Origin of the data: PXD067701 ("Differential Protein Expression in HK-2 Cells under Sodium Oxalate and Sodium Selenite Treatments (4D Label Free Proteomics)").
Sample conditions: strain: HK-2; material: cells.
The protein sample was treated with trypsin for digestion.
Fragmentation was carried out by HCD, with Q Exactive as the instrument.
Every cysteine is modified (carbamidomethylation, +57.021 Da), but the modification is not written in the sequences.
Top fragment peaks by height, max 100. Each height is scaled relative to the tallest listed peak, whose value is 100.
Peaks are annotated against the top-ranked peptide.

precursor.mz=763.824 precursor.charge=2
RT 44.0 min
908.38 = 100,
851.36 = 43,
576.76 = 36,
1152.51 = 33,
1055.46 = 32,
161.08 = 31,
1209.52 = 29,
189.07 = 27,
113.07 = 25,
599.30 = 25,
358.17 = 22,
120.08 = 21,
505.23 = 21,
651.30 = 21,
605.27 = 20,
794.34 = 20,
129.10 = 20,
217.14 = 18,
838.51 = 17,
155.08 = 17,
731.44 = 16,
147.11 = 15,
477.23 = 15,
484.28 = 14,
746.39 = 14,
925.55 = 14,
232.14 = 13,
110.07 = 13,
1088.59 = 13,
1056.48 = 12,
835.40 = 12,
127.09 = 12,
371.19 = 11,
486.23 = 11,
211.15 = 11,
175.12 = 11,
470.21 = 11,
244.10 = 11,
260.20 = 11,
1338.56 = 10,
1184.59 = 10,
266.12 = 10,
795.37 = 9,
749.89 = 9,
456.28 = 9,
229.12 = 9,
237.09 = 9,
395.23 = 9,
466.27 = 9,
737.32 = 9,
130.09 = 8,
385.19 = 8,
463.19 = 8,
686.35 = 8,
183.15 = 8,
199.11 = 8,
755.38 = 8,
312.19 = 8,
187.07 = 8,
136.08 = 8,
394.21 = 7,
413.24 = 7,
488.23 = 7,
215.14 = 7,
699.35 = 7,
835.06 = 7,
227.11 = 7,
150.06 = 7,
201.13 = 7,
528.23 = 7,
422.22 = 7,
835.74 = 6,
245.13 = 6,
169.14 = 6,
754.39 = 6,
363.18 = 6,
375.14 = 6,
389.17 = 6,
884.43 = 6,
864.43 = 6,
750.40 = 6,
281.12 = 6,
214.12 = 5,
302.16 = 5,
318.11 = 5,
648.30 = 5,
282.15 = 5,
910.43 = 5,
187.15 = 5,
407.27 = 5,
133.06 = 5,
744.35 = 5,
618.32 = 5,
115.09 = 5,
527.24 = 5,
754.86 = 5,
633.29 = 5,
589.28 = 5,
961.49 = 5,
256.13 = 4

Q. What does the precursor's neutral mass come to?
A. Evaluating 2 × (m/z − 1.00728) gives 1525.633 Da.

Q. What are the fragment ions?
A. immonium F = 120.08 | a2 = 161.08 | y1 = 175.12 | b2 = 189.07 | y2 = 232.14 | int GPF = 302.16 | b3 = 318.11 | y4 = 477.23 | y10(2+) = 528.23 | y11(2+) = 576.76 | y12(2+) = 605.27 | y6 = 737.32 | y7 = 794.34 | y8 = 851.36 | y9 = 908.38 | y10 = 1055.46 | y11 = 1152.51 | y12 = 1209.52 | y13 = 1338.56

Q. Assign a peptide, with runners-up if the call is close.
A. GMEGPFGGGMENMGR
Confidence: 0.99
Other contenders: none found